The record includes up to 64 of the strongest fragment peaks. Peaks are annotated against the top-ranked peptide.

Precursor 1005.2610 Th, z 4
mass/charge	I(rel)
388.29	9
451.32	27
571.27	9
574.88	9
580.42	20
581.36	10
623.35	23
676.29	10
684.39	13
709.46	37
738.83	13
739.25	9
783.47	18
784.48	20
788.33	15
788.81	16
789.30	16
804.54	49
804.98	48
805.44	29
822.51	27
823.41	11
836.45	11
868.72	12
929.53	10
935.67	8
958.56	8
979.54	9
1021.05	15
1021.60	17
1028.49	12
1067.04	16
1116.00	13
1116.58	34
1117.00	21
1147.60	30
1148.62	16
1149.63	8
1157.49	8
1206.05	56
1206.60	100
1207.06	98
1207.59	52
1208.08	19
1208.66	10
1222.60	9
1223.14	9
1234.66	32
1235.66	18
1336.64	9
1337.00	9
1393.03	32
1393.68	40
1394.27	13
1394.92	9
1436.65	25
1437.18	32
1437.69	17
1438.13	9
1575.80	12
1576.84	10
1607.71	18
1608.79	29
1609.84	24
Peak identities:
ion	m/z
y1 +K(tmtpro)	451.32
y2 +E	580.42
y3 +E	709.46
y4 +L	822.51
y5 +I	935.67
y7 +PD	1147.60
y8 +S	1234.66
y16^2	1222.60
b10	1575.80
b15^2	1206.05
b18^2 +PYL	1393.03
b19^2 +S	1436.65
y4 13C	823.41
y7 13C	1148.62
y8 13C	1235.66
b10 13C	1576.84
Ranked matches:
- (tmtpro)-DIYYNNMEEVC(cam)GGEK(tmtpro)PYLSPDILEEK(tmtpro) (90%)
PTMs: a TMTpro tag on the N-terminus, carbamidomethylation on C11, a TMTpro tag on K15 and a TMTpro tag on K26
Monoisotopic mass: 4017.0209 Da
Error: -1.5 ppm
Bond coverage: 9 of 25
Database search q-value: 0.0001
Source protein: Atlastin-3 (ATL3, Q6DD88)
Organism: Homo sapiens
Measured neutral mass: 4017.015 Da

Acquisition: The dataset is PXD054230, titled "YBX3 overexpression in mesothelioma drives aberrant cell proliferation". Organism: Homo sapiens. Recorded for this sample: material: cultured cells; mixed conditions: mesothelioma patient-derived cell lines 7T, 8T, 13T and healthy primary control cells. Digestion enzyme: trypsin. Mass spectrometer Orbitrap Fusion Lumos, fragmentation CID. Fragment tolerance: 0.5 m/z.